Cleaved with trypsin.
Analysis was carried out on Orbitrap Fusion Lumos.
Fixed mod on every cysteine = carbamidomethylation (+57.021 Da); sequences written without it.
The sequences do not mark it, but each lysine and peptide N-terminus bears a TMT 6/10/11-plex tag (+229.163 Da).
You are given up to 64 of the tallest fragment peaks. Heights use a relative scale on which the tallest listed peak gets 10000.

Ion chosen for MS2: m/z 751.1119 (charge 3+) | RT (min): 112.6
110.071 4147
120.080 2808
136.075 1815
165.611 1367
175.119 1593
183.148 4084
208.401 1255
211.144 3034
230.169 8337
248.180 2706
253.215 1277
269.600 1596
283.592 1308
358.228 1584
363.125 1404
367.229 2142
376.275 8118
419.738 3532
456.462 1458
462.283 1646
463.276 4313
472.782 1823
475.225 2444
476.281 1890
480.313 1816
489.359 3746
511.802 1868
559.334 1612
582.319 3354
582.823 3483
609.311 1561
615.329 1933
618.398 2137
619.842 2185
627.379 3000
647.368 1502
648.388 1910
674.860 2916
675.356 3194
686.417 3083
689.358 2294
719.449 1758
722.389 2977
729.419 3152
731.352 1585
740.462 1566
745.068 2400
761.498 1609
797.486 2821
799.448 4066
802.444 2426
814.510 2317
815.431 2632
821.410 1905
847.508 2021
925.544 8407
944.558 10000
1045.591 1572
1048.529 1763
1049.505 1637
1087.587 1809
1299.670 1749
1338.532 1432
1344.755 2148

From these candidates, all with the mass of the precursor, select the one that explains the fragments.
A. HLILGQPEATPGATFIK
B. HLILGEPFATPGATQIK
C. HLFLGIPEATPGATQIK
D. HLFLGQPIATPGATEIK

Candidate D. Counting the matched b and y ions gives 5 for A, 4 for B, 7 for C and 15 for D.

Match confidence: 0.99
Assigned peaks: Imm-H = 110.071; Imm-F = 120.080; tag ion = 230.169; b1 = 367.229; y1 = 376.275; b6^2+ = 463.276; y7^2+ = 472.782; b2 = 480.313; y2 = 489.359; b7^2+ = 511.802; b8-H2O^2+ = 559.334; y3 = 618.398; b3 = 627.379; y4 = 719.449; b4 = 740.462; b5 = 797.486; y6 = 847.508; b6 = 925.544; y7 = 944.558